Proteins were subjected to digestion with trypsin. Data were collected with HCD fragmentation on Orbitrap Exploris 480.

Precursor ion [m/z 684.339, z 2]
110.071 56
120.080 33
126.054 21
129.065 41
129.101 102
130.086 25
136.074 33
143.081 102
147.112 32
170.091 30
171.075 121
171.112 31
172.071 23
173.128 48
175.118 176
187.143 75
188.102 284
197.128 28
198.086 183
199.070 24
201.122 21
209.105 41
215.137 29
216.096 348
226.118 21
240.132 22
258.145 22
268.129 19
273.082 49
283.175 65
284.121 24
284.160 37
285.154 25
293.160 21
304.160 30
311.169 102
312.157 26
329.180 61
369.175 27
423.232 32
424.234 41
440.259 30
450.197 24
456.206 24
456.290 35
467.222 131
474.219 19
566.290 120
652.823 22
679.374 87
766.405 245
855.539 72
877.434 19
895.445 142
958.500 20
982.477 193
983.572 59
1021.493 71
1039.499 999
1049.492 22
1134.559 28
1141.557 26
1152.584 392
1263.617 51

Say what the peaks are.
136.074 -> Imm-Y, 171.112 -> int. LG, 173.128 -> int. SL-CO, 175.118 -> y(1), 187.143 -> int. TL-CO, 188.102 -> a(2), 197.128 -> int. TL-H2O, 198.086 -> b(2)-H2O, 199.070 -> b(2)-NH3, 201.122 -> int. SL, 215.137 -> int. TL, 216.096 -> b(2), 240.132 -> int. LGS-H2O, 258.145 -> int. LGS, 304.160 -> y(2), 311.169 -> b(3)-H2O, 312.157 -> b(3)-NH3, 329.180 -> b(3), 369.175 -> b(4)-NH3, 450.197 -> y(3)-NH3, 456.206 -> b(5)-NH3, 467.222 -> y(3), 566.290 -> y(4), 679.374 -> y(5), 766.405 -> y(6), 877.434 -> y(7)-H2O, 895.445 -> y(7), 982.477 -> y(8), 1021.493 -> y(9)-H2O, 1039.499 -> y(9), 1152.584 -> y(10)

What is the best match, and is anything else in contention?
NTLGSESLVYER
P(correct): 0.99
Other candidates: none in contention

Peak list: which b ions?
b2 and b3.

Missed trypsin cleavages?
It has none.

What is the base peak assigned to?
m/z: 1039.499 | Ion: y(9) | Description: the last 9 residues (GSESLVYER), charge 1+